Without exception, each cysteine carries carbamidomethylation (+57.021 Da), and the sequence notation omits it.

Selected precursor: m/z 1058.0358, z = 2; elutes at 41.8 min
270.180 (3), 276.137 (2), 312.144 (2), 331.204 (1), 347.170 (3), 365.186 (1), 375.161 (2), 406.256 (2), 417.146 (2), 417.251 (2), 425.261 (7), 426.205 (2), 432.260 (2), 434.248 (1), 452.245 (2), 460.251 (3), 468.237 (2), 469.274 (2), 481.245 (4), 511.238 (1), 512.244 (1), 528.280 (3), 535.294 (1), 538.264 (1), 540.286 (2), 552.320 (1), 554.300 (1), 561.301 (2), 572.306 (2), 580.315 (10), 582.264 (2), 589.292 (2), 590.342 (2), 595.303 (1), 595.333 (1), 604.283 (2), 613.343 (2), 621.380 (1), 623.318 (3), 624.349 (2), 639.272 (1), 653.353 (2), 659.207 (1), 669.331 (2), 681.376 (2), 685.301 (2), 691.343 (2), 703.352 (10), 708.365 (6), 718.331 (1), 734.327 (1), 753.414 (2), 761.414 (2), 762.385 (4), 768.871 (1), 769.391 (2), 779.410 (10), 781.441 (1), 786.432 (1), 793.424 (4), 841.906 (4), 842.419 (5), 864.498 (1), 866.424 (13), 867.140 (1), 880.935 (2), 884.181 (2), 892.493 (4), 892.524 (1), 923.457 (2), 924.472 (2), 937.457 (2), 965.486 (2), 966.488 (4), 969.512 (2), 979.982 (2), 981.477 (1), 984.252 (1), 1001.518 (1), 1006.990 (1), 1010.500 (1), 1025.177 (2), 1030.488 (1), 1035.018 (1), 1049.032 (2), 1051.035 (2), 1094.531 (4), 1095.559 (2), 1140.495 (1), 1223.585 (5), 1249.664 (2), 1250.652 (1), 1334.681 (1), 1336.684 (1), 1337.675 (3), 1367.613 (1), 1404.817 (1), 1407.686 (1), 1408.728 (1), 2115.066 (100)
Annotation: 270.180 -> b3, 347.170 -> internal FQA, 425.261 -> y3, 426.205 -> internal VYY, 540.286 -> y4, 552.320 -> a5, 580.315 -> b5, 691.343 -> b6-17, 703.352 -> y5, 708.365 -> b6, 762.385 -> b7-17, 779.410 -> b7, 841.906 -> y13^2, 864.498 -> a8, 866.424 -> y6, 892.493 -> b8, 923.457 -> y14^2, 965.486 -> y7, 979.982 -> y15^2, 1049.032 -> precursor-18^2, 1094.531 -> y8, 1223.585 -> y9, 1249.664 -> b11, 1407.686 -> y11, 2115.066 -> precursor
Assignment: GVIYFQAIEEVYYDHLR (very high)
Mods: none; Monoisotopic mass: 2114.0473 Da; Bond coverage: 13 of 16; Neutral mass: 2114.057 Da; Order taken from the database: G1-V2, H15-R17

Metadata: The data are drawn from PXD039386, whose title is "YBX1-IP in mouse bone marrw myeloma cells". Sample species: Mus musculus. Conditions of this sample: material: bone marrow myeloma cells; treatment: immunoprecipitation with anti-YBX1 antibody; extract: YBX1 immunoprecipitate, in-gel trypsin digest. The digestion used trypsin. Mass spectrometer: Q Exactive HF. Fragmentation method: CID.